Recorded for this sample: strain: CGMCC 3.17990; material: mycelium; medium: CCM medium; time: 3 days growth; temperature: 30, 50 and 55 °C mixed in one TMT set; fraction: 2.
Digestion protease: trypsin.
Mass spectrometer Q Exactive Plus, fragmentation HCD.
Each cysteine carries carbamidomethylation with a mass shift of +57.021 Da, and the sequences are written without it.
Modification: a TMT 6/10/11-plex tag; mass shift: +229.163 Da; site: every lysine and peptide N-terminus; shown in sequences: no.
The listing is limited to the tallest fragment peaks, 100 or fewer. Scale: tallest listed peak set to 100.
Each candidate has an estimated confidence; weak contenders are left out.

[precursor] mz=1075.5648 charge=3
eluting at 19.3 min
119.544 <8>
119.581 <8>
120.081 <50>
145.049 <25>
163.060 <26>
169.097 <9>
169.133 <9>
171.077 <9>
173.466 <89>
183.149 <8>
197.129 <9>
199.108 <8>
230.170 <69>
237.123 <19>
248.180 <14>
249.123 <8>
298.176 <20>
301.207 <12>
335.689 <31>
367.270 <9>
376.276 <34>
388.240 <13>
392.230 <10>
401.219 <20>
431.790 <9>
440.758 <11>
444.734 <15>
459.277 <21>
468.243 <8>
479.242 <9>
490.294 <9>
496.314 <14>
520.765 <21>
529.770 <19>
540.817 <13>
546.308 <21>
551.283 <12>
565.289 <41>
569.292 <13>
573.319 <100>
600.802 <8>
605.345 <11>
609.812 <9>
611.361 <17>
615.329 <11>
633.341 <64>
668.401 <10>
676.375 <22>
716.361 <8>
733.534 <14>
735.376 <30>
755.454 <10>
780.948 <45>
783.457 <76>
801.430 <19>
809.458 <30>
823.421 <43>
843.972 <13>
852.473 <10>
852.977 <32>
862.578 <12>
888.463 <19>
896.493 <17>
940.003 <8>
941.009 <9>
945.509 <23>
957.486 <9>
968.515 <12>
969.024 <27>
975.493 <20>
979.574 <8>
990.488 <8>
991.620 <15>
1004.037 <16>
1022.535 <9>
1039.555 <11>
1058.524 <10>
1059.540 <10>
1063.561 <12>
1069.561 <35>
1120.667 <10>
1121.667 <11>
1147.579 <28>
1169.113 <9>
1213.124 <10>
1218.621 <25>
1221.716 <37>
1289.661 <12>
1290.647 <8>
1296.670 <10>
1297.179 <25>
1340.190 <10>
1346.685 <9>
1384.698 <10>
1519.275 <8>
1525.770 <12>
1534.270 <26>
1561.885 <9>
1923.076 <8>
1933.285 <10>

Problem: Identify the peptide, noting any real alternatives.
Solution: ASASSPASSTAAAGSSSGPELTEEQ(deam)KK
Confidence: high
Could also be: n/a

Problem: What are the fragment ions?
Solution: 230.170: whole tag | 301.207: b1 | 367.270: y2++ | 376.276: y1 | 388.240: b2 | 431.790: y3++ | 459.277: b3 | 496.314: y4++ | 546.308: b4 | 605.345: a5 | 611.361: y6++ | 615.329: b5-H2O | 633.341: b5 | 733.534: y2 | 780.948: y9++ | 801.430: b7 | 809.458: y10++ | 843.972: y11-H2O++ | 852.977: y11++ | 862.578: y3 | 888.463: b8 | 896.493: y12++ | 940.003: y13++ | 957.486: b9-H2O | 968.515: y14++ | 969.024: y14++ M+1 | 975.493: b9 | 991.620: y4 | 1004.037: y15++ | 1039.555: y16++ | 1058.524: b10-H2O | 1069.561: precursor-H2O+++ | 1120.667: y5 | 1121.667: y5 M+1 | 1147.579: b11 | 1169.113: y19++ | 1218.621: b12 | 1221.716: y6 | 1289.661: b13 | 1296.670: y22++ | 1297.179: y22++ M+1 | 1340.190: y23++ | 1346.685: b14

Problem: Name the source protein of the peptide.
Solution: Small glutamine-rich tetratricopeptide repeat-containing protein 2-like protein (CTHT_0031300, G0S4K2, Chaetomium thermophilum), residues 83 to 109.

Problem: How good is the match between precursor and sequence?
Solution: Theoretical m/z = 1075.5628, thus error = +1.9 ppm.